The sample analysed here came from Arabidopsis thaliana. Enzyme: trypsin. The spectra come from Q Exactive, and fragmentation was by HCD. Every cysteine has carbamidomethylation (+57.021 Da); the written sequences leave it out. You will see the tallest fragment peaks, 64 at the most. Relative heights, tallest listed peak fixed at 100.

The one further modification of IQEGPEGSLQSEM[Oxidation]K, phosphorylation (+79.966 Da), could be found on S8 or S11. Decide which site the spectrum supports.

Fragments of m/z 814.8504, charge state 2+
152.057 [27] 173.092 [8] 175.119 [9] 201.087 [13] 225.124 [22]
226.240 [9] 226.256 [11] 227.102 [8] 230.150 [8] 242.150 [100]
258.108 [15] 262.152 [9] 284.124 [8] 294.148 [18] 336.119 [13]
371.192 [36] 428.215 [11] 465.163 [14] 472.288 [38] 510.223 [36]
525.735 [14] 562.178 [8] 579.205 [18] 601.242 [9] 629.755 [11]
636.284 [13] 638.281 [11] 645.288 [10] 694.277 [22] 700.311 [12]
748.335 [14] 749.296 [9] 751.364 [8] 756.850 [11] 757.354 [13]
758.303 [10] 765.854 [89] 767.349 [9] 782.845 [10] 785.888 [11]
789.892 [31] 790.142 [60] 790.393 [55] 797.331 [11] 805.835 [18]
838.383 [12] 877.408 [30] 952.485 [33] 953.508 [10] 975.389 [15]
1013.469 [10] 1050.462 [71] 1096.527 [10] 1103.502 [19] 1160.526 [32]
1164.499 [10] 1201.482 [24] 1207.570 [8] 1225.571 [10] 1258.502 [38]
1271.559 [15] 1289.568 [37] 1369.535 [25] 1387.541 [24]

S8 carries the modification: IQEGPEGS[Phospho]LQSEM[Oxidation]K. Placement on S8 fits y4 at 510.223, y5 at 638.281 and y6 at 751.364; placement on S11 does not.

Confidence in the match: firm
Peak assignments: 294.148 y2 +M[Oxidation]K | 510.223 y4 +SE | 638.281 y5 +Q | 751.364 y6 +L | 975.389 y8 +GS[Phospho] | 1201.482 y10 +PE | 601.242 y10++ | 1258.502 y11 +G | 629.755 y11++ | 1387.541 y12 +E | 694.277 y12++ | 758.303 y13++ +Q | 242.150 b2 +IQ | 371.192 b3 +E | 428.215 b4 +G | 230.150 y2-CH4SO | 877.408 y8-H3PO4 | 1103.502 y10-H3PO4 | 1160.526 y11-H3PO4 | 1289.568 y12-H3PO4 | 1369.535 y12-H2O | 645.288 y12-H3PO4++ | 749.296 y13-H2O++ | 225.124 b2-NH3 | 765.854 precursor-H3PO4++ | 782.845 precursor-CH4SO++ | 805.835 precursor-H2O++ | 227.102 int. PE | 258.108 int. QE | 284.124 int. EGP